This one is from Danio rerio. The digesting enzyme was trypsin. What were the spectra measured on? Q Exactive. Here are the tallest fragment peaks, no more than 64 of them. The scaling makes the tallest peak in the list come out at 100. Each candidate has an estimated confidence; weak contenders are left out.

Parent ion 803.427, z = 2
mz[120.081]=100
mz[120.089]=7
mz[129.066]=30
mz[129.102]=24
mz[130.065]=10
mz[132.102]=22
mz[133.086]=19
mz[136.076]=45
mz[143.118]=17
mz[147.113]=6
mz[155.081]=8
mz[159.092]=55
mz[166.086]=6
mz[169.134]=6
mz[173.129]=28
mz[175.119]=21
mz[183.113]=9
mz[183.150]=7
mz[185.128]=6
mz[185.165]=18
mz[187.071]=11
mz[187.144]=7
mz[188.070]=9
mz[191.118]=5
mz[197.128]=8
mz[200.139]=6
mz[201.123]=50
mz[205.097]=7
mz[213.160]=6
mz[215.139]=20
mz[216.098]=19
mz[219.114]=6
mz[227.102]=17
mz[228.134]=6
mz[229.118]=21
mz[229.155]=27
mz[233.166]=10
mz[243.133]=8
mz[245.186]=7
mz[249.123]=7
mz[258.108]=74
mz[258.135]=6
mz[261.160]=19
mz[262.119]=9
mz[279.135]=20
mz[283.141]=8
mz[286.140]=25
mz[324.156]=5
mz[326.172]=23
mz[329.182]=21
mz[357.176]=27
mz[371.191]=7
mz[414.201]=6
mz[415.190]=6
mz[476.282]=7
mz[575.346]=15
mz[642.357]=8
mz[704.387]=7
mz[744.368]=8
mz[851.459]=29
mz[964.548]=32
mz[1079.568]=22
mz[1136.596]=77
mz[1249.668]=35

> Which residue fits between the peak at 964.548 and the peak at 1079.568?
Gap: 115.020 | Match: aspartate (D) | Residue mass: 115.027

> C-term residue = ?
Arginine [R].

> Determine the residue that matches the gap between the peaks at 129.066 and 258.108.
The gap equals 129.042 and corresponds to glutamate (E), which has a residue mass of 129.043.

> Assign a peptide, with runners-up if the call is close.
AGEVLGDLFEVSTIR (very strong, 99%)

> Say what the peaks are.
175.12 is y1 | 476.28 is y4 | 575.35 is y5 | 704.39 is y6 | 851.46 is y7 | 964.55 is y8 | 1079.57 is y9 | 1136.60 is y10 | 1249.67 is y11 | 129.07 is b2 | 258.11 is b3 | 357.18 is b4 | 329.18 is a4 | 286.14 is int(GEV) | 120.08 is Imm-F

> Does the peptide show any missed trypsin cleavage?
No site was missed.

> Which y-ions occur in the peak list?
y1, y4, y5, y6, y7, y8, y9, y10 and y11.

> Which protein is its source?
Uncharacterized protein LOC767682 (sb:cb283, Q08CQ0), residues 410 to 424; number of other genes with the same peptide: 1.